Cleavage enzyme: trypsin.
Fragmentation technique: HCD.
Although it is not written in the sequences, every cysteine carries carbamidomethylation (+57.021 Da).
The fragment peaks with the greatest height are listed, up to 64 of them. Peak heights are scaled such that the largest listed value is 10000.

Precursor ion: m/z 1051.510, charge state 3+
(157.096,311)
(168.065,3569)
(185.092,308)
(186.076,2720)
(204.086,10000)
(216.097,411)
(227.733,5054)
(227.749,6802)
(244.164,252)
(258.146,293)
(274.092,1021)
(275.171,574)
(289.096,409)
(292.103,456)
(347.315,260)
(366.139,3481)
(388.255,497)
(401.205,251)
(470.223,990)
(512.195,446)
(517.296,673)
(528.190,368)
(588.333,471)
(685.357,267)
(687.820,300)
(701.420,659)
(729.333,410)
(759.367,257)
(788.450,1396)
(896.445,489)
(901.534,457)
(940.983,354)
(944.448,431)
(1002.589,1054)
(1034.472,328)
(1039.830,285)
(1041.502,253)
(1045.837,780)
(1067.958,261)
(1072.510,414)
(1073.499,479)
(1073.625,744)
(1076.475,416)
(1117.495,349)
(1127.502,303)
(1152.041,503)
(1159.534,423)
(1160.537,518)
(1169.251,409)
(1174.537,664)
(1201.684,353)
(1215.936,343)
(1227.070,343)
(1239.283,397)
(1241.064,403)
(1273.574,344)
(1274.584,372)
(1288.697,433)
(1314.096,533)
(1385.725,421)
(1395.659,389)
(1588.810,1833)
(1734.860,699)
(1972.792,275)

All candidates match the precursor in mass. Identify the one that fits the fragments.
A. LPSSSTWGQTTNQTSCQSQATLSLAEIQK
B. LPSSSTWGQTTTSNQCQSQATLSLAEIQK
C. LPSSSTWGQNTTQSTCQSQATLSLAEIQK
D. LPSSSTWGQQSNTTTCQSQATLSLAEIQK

D, namely LPSSSTWGQQSNTTTCQSQATLSLAEIQK.

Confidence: 99%
Annotation: 275.17 y2 | 388.26 y3 | 517.30 y4 | 588.33 y5 | 701.42 y6 | 788.45 y7 | 901.53 y8 | 1002.59 y9 | 1073.63 y10 | 1201.68 y11 | 1288.70 y12 | 759.37 b7 | 944.45 b9 | 1072.51 b10 | 1159.53 b11 | 1273.57 b12 | 258.15 y2-NH3 | 1045.84 parent-NH3 3+ | 1160.54 b11 M+1 | 1274.58 b12 M+1